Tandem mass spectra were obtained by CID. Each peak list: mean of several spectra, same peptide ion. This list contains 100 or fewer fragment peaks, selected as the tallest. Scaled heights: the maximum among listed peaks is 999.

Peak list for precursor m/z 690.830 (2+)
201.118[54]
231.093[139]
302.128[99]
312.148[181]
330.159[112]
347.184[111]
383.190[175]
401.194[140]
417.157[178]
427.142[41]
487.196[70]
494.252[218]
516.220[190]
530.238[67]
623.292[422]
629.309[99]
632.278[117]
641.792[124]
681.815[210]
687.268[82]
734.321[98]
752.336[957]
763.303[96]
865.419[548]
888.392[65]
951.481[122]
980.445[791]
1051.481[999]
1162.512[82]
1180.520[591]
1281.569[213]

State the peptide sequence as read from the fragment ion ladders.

Neutral mass 1379.645 Da (precursor m/z 690.830, 2+).

From the C-terminus, the y series, with water plus one proton (19.018) as its origin:
y(n) 347.184: +328.166 = an unassigned stretch
y(n) 494.252: +147.068 = F
y(n) 623.292: +129.040 = E
y(n) 752.336: +129.044 = E
y(n) 865.419: +113.083 = L/I
y(n) 980.445: +115.026 = D
y(n) 1051.481: +71.036 = A
y(n) 1180.520: +129.039 = E
y(n) 1281.569: +101.049 = T
Intact peptide (MH+) less the final y ion: 99.08 = V

The b series goes from the N-terminus, and its starting value is a proton (1.007):
b2 201.118: +200.111 = a gap, perhaps L/I + S, or T + V
b3 330.159: +129.041 = E
b4 401.194: +71.035 = A
b5 516.220: +115.026 = D
b6 629.309: +113.089 = L/I

Together the steps give VTEADLEEF{328.166}, with each open stretch written as its mass. L = Leu or Ile.

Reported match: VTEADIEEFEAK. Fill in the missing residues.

328.166 = EAK (calculated 328.175)
The whole peptide comes to 1379.646 Da, against 1379.645 measured.

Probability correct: 99%
Marked peaks: 201.12 b2; 231.09 int TE; 302.13 int TEA; 312.15 b3-H2O; 330.16 b3; 347.18 y3; 383.19 b4-H2O; 401.19 b4; 417.16 int TEAD; 487.20 int DIEE; 494.25 y4; 516.22 b5; 623.29 y5; 629.31 b6; 632.28 y11-H2O²⁺; 681.82 prec-H2O²⁺; 734.32 y6-H2O; 752.34 y6; 865.42 y7; 980.45 y8; 1051.48 y9; 1162.51 y10-H2O; 1180.52 y10; 1281.57 y11